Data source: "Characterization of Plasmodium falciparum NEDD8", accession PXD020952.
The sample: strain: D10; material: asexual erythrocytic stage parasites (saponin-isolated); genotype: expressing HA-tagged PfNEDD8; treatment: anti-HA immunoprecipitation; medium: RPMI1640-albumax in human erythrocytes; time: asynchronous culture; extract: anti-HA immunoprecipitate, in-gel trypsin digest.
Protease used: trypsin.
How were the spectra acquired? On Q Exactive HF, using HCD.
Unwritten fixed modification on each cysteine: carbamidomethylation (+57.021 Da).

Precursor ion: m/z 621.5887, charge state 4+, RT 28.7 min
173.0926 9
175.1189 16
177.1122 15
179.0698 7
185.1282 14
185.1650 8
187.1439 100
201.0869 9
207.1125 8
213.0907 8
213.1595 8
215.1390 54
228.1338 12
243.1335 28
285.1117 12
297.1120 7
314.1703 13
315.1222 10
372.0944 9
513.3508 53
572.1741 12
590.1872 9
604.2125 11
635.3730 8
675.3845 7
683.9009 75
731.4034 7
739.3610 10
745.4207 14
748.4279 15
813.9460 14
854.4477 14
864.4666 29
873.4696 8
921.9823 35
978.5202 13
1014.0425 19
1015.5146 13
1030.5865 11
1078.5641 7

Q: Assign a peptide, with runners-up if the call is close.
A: TLIEALDTMEPPKRPYDKPLR
P(correct): 99%
Other candidates: none

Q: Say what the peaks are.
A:
173.0926 internal-EA-CO
175.1189 y1
185.1282 internal-AL
187.1439 a2
201.0869 internal-EA
215.1390 b2
243.1335 internal-IE
314.1703 internal-IEA
513.3508 y4
635.3730 y10²⁺
675.3845 y11-NH3²⁺
683.9009 y11²⁺
748.4279 y12²⁺
813.9460 y13²⁺
864.4666 y14²⁺
921.9823 y15²⁺
978.5202 y16²⁺
1014.0425 y17²⁺
1078.5641 y18²⁺

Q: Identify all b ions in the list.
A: b2.

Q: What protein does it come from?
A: Elongation factor 1-alpha (A0A2P1JI60), residues 213 to 233.

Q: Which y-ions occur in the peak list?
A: y1, y4, y10, y11, y12, y13, y14, y15, y16, y17 and y18.

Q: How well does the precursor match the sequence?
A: The theoretical value, m/z 621.5886, yields a relative error of +0.1 ppm.